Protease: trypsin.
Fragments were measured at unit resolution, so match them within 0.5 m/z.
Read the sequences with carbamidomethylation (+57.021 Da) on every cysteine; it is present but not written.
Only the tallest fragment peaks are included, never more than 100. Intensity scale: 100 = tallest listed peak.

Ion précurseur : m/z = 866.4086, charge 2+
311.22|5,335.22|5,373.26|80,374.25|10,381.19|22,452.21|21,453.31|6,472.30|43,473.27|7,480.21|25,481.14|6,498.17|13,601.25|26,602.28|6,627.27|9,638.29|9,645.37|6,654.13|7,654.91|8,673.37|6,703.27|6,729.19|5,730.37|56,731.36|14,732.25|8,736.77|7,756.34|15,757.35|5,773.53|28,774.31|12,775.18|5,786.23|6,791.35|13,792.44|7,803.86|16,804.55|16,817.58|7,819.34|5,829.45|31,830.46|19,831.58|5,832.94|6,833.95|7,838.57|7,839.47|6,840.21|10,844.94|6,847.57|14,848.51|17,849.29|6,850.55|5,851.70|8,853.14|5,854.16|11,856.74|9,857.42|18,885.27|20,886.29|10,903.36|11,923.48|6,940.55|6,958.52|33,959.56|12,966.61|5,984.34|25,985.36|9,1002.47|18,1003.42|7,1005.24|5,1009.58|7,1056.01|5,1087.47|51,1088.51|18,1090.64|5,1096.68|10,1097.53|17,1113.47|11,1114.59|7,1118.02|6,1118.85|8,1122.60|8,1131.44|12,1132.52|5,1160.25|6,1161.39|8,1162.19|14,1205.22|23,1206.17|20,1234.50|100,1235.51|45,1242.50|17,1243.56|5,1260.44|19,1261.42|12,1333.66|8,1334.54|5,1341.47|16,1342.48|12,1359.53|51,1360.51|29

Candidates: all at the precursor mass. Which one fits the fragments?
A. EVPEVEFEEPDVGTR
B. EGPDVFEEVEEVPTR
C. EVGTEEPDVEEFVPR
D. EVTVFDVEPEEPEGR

Candidate B.

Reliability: 99%
Fragment ions: y3+ = 373.26, y4+ = 472.30, y5+ = 601.25, y6+ = 730.37, y7+ = 829.45, y8+ = 958.52, y9+ = 1087.47, y10+ = 1234.50, y11+ = 1333.66, y13++ = 773.53, b5+ = 498.17, b6+ = 645.37, b8+ = 903.36, b9+ = 1002.47, b10+ = 1131.44, b11+ = 1260.44, b12+ = 1359.53, y8-H2O+ = 940.55, b4-H2O+ = 381.19, b5-H2O+ = 480.21, b6-H2O+ = 627.27, b7-H2O+ = 756.34, b8-H2O+ = 885.27, b9-H2O+ = 984.34, b10-H2O+ = 1113.47, b11-H2O+ = 1242.50, prec-H2O++ = 857.42, y3+ isotope = 374.25, y4+ isotope = 473.27, y5+ isotope = 602.28, y6+ isotope = 731.36, b7-H2O+ isotope = 757.35, y7+ isotope = 830.46, b8-H2O+ isotope = 886.29, y8+ isotope = 959.56, b9-H2O+ isotope = 985.36, b9+ isotope = 1003.42, y9+ isotope = 1088.51, b10-H2O+ isotope = 1114.59, b10+ isotope = 1132.52, y10+ isotope = 1235.51, b11-H2O+ isotope = 1243.56, b11+ isotope = 1261.42, y11+ isotope = 1334.54, b12+ isotope = 1360.51